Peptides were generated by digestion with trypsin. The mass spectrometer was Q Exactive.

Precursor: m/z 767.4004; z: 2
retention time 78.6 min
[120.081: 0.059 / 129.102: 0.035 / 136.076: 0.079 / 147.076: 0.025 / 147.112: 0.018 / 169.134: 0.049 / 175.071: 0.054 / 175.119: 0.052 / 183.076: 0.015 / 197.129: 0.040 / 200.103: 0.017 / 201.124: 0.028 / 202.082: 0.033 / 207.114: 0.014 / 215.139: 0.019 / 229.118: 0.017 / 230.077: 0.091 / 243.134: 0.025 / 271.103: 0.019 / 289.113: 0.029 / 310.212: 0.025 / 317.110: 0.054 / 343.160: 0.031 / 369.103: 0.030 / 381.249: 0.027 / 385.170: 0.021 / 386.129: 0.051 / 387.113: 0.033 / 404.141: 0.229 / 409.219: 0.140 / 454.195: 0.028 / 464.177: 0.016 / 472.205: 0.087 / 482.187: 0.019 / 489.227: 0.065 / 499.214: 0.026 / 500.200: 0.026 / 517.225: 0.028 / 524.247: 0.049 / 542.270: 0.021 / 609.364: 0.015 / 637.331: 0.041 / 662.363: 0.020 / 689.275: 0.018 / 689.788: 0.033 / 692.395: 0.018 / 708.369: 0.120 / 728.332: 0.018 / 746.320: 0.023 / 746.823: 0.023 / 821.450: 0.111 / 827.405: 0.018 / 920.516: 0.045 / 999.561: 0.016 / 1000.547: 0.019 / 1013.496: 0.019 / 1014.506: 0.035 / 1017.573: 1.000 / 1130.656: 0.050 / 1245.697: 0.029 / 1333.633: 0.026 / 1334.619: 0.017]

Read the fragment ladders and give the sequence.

Precursor at m/z 767.4004 and 2+, hence neutral mass 1532.786 Da.

y ions: C-terminus first, starting mass water plus a proton (19.018):
y1 175.119: +156.101 = R
y3 409.219: +234.100 = possibly A + Y, or F + S, or H + P
y4 524.247: +115.028 = D
y5 637.331: +113.084 = L/I
y6 708.369: +71.038 = A
y7 821.450: +113.081 = L/I
y8 920.516: +99.066 = V
y9 1017.573: +97.057 = P
y10 1130.656: +113.083 = L/I
Between the last y ion and the whole peptide (MH+): 403.14 = a stretch of undetermined residues

From a start of one proton (1.007), the b ions read from the N-terminal end:
b2 175.071: +174.064 = possibly S + S
b3 289.113: +114.042 = N
b4 404.141: +115.028 = D
b5 517.225: +113.084 = L/I

Putting the steps together: {174.064}NDLPVLALD{234.100}R. This is not a full sequence. Mass does not tell L from I, so L stands for either.

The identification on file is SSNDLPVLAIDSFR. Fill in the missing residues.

SS accounts for the 174.064 gap (calc. 174.064).
SF accounts for the 234.100 gap (calc. 234.100).
Calculated mass 1532.783 Da; observed 1532.786 Da.

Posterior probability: 99%
Ions assigned: imm(F) (120.081); a2 (147.076); internal PV-CO (169.134); b2 (175.071); y1 (175.119); internal PV (197.129); internal DL-CO (201.124); internal SN (202.082); internal DL (229.118); internal ND (230.077); b3-H2O (271.103); b3 (289.113); internal LPV (310.212); internal SND (317.110); internal NDL (343.160); internal PVLA (381.249); b4-H2O (386.129); b4-NH3 (387.113); b4 (404.141); y3 (409.219); a5 (489.227); b5-H2O (499.214); b5-NH3 (500.200); b5 (517.225); y4 (524.247); internal PVLAID (609.364); y5 (637.331); y6 (708.369); y7 (821.450); y8 (920.516); y9-H2O (999.561); y9-NH3 (1000.547); y9 (1017.573); y10 (1130.656)